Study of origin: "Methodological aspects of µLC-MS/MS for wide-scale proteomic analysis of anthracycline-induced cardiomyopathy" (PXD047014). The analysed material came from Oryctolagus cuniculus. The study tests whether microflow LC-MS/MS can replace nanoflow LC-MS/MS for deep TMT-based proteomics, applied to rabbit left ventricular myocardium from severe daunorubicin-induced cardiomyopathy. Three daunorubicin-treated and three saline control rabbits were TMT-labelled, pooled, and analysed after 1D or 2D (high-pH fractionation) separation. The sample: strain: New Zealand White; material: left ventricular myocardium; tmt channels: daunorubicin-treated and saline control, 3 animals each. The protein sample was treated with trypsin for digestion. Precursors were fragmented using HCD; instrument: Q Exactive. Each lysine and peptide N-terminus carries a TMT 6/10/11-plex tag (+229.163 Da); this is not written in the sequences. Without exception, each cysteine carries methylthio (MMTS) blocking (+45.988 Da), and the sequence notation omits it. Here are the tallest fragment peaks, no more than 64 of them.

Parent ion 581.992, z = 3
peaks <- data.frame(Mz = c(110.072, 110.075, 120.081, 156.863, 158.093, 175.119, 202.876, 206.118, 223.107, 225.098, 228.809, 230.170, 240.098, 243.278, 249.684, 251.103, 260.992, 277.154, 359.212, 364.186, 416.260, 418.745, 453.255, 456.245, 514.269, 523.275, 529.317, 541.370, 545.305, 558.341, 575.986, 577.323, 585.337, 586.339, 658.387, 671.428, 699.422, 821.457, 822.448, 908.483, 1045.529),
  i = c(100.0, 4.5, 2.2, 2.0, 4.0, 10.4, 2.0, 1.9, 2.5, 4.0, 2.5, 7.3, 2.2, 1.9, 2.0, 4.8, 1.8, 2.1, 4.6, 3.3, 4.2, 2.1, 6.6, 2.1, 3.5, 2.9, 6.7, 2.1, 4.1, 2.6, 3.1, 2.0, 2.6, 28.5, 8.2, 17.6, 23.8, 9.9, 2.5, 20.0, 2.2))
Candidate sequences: {"ELGGLHSYLEQLR": "99%"}
Elemental formula: C75[13C]4H127N20[15N]O23 | Calculated monoisotopic mass: 1742.9518 Da | Protein match: Tripartite motif-containing protein 72 (TRIM72, Q1XH18) | Residues: 208-220 | Order taken from the database: L2-G3, Q11-L12
Fragment assignments: imm H (110.072); y1-NH3 (158.093); y1 (175.119); internal SY-CO (223.107); internal HS (225.098); cleaved tag (230.170); internal SY (251.103); internal YL (277.154); b1 (359.212); internal SYL (364.186); y3 (416.260); b6^2 (418.745); b7-H2O^2 (453.255); y8-H2O^2 (514.269); y8^2 (523.275); b3 (529.317); y4 (545.305); a4 (558.341); p-H2O^3 (575.986); b4 (586.339); y5 (658.387); a5 (671.428); b5 (699.422); y6 (821.457); y7 (908.483)